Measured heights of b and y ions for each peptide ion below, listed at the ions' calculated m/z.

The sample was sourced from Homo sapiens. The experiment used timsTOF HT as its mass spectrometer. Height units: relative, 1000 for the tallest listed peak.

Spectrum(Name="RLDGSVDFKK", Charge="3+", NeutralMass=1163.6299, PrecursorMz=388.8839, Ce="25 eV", mz_values=np.array([265.140, 270.192, 275.208, 372.188, 385.219, 422.276, 442.241, 509.769, 529.273, 537.303, 628.341, 636.372, 723.404, 743.368, 780.425, 890.437, 895.452]), intensity_values=np.array([173, 209, 242, 115, 562, 311, 956, 181, 1000, 176, 145, 156, 117, 207, 112, 95, 82]), ion=["b5++", "b2", "y2", "b7++", "b3", "y3", "b4", "b9++", "b5", "y4", "b6", "y5", "y6", "b7", "y7", "b8", "y8"])

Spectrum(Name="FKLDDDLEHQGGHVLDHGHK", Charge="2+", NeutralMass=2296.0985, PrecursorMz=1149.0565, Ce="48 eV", mz_values=np.array([389.255, 478.252, 593.279, 619.309, 706.363, 1056.533, 1492.682]), intensity_values=np.array([1000, 629, 642, 593, 691, 543, 593]), ion=["b3", "y4", "y5", "b5", "y6", "y10", "b13"])

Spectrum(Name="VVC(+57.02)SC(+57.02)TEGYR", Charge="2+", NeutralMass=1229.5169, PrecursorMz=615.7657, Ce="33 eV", mz_values=np.array([395.204, 524.246, 625.294, 785.325, 872.357, 1032.387, 1131.456]), intensity_values=np.array([816, 427, 500, 382, 1000, 853, 184]), ion=["y3", "y4", "y5", "y6", "y7", "y8", "y9"])

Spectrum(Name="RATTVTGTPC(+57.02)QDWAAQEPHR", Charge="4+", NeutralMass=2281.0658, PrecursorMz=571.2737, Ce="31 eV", mz_values=np.array([394.717, 409.231, 430.241, 523.258, 529.309, 538.273, 555.260, 619.289, 630.357, 666.332, 687.378, 737.369, 747.831, 788.426, 808.406, 826.865]), intensity_values=np.array([456, 873, 396, 1000, 376, 383, 322, 342, 939, 537, 322, 215, 611, 208, 248, 322]), ion=["b8++", "y3", "b4", "b10++", "b5", "y4", "y9++", "y10++", "b6", "y5", "b7", "y6", "y12++", "b8", "y7", "y14++"])

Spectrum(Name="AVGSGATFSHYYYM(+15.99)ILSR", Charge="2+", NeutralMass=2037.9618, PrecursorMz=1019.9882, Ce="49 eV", mz_values=np.array([372.188, 635.354, 961.481, 1078.495, 1124.545, 1261.603, 1404.622]), intensity_values=np.array([864, 661, 627, 1000, 525, 576, 881]), ion=["b5", "y5", "y7", "b11", "y8", "y9", "b13"])

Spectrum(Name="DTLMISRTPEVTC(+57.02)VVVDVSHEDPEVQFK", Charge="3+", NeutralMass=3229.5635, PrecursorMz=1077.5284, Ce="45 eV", mz_values=np.array([294.181, 422.240, 521.308, 564.770, 608.286, 650.351, 747.404, 752.860, 862.430, 901.463, 991.473, 1008.511, 1052.027, 1120.556, 1215.564, 1242.591, 1243.635, 1314.632, 1344.683, 1405.173, 1528.728]), intensity_values=np.array([595, 585, 324, 694, 865, 469, 585, 487, 432, 865, 496, 1000, 441, 342, 694, 496, 459, 396, 640, 414, 270]), ion=["y2", "y3", "y4", "y9++", "y10++", "y5", "y6", "b13++", "y7", "b16++", "y8", "b18++", "b19++", "b20++", "y10", "b22++", "b11", "y11", "b12", "b25++", "y13"])

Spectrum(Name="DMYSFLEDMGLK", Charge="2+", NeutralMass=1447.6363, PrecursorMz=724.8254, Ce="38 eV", mz_values=np.array([247.075, 260.197, 317.218, 410.138, 448.259, 497.170, 563.286, 644.238, 692.328, 757.323, 805.412, 886.365, 952.481, 1001.392, 1039.513, 1132.433, 1202.576, 1333.617]), intensity_values=np.array([457, 51, 159, 80, 342, 251, 262, 60, 405, 53, 1000, 93, 157, 48, 71, 32, 96, 76]), ion=["b2", "y2", "y3", "b3", "y4", "b4", "y5", "b5", "y6", "b6", "y7", "b7", "y8", "b8", "y9", "b9", "y10", "y11"])

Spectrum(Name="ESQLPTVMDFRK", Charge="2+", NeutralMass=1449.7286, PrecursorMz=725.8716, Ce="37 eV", mz_values=np.array([303.214, 345.140, 450.282, 458.225, 555.277, 565.309, 656.325, 696.350, 755.393, 795.418, 896.466, 993.519, 1001.461, 1106.603, 1148.529, 1234.661]), intensity_values=np.array([55, 480, 308, 169, 214, 241, 151, 173, 122, 224, 188, 1000, 71, 98, 122, 94]), ion=["y2", "b3", "y3", "b4", "b5", "y4", "b6", "y5", "b7", "y6", "y7", "y8", "b9", "y9", "b10", "y10"])